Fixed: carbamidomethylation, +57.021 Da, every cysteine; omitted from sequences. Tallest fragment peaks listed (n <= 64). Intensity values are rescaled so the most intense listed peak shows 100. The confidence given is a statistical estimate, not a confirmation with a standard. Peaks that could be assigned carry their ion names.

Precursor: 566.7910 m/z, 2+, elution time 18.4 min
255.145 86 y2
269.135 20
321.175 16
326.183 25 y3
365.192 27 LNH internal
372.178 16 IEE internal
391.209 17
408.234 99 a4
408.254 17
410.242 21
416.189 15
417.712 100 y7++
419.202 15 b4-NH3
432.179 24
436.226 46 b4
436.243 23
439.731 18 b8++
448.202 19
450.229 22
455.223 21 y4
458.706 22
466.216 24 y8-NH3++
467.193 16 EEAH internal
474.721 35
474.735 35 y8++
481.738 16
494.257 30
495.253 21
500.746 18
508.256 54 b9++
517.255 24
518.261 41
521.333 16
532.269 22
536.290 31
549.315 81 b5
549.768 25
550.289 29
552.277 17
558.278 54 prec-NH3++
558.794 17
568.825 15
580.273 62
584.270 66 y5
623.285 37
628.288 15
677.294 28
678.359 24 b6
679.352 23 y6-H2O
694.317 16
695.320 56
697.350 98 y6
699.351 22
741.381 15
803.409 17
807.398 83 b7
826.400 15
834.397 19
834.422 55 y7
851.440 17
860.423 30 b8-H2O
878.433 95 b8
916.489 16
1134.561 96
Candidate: ALNHIEEAHV - confident
Modified residues: none; Elemental formula: C49H77N15O16; Error: +0.2 ppm; Intensity explained: 54%; Cleavages seen: 8 of 9; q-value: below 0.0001; From protein: RNA polymerase sigma factor RpoH (rpoH, Q57BM6); Residues: 294-303; Observed mass: 1131.567 Da; Residues whose order the peaks leave open: A1-L2

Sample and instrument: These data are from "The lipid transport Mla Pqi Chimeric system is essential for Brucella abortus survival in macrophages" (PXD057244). The sample was sourced from Brucella abortus. Recorded for this sample: material: cell lysate; extract: Strep-tag affinity pull-down of MpcA (MagStrep XT beads). Protease for the digest: trypsin. Data acquired on timsTOF Pro.